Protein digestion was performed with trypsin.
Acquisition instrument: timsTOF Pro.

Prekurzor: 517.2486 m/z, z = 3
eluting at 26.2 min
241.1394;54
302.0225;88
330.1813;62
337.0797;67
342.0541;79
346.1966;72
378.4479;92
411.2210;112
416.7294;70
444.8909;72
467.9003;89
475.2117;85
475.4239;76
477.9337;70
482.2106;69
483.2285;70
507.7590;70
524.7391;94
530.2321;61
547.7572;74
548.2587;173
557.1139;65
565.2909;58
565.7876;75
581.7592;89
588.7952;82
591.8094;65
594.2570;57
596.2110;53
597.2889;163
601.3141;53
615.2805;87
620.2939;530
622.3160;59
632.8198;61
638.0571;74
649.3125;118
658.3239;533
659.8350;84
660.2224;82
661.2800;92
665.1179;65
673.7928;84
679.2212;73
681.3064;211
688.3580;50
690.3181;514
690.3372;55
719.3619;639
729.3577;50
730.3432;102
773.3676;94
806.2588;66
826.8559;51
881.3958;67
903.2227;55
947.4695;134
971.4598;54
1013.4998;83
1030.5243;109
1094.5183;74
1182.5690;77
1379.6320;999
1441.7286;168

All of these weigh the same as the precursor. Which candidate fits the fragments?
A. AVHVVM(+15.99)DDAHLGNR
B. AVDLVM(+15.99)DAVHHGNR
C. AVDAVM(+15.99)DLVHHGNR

C, peptide AVDAVM(+15.99)DLVHHGNR.

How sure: 90%
Assigned peaks: 416.7294 -> y7²⁺, 547.7572 -> y9²⁺, 565.2909 -> y10-CH4SO²⁺, 565.7876 -> y10-CH4SO²⁺ iso1, 597.2889 -> y10²⁺, 620.2939 -> y5, 658.3239 -> y12-CH4SO²⁺, 681.3064 -> y12-H2O²⁺, 690.3181 -> y12²⁺, 719.3619 -> y6, 947.4695 -> y8, 1094.5183 -> y9, 1379.6320 -> y12